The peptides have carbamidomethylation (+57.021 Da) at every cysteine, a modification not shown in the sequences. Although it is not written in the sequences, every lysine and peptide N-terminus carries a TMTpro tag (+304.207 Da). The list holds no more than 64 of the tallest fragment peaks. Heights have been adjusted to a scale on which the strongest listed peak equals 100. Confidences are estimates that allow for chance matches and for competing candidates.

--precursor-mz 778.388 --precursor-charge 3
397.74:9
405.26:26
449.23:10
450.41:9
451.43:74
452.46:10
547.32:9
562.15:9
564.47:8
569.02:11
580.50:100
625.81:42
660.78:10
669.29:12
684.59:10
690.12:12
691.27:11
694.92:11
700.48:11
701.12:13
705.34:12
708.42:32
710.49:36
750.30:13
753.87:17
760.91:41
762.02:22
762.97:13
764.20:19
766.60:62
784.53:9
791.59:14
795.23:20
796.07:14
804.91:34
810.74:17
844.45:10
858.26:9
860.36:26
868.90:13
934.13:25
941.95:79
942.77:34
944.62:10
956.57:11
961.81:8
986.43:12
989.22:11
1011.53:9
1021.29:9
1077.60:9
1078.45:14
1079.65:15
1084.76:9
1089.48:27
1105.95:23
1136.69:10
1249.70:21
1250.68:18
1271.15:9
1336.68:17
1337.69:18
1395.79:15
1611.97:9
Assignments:
451.43 y1 +K
580.50 y2 +E
708.42 y3 +Q
1084.76 y7
1136.69 b7
569.02 b7 2+
1249.70 b8 +L
1336.68 b9 +S
941.95 b14 2+
791.59 y4-H2O
710.49 b10-H2O 2+
452.46 y1 13C
1250.68 b8 13C
Assignment: AYGDM(ox)YDLSTSTQEK
Assignment confidence: 99%
Mods: oxidation on M5
Molecular formula: C88[13C]14H159N19[15N]4O36S
Calculated monoisotopic mass: 2332.1390 Da
Intensity explained: 34%
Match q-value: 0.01
Species: Mus musculus
Stretches of unproven order: A1-D7, T10-T12

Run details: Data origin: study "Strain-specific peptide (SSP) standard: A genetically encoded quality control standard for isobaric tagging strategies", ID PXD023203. Species sampled: Mus musculus. Conditions of this sample: material: liver; mixed channels: liver from 8 mouse strains (129S1/SvImJ, A/J, C57BL/6J, CAST/EiJ, NOD/ShiLtJ, NZO/HlLtJ, PWK/PhJ, WSB/EiJ). Proteolysis was carried out with trypsin. Mass spectrometer: Orbitrap Eclipse. Fragmentation method: CID. Expect fragment mass errors of up to 0.5 m/z.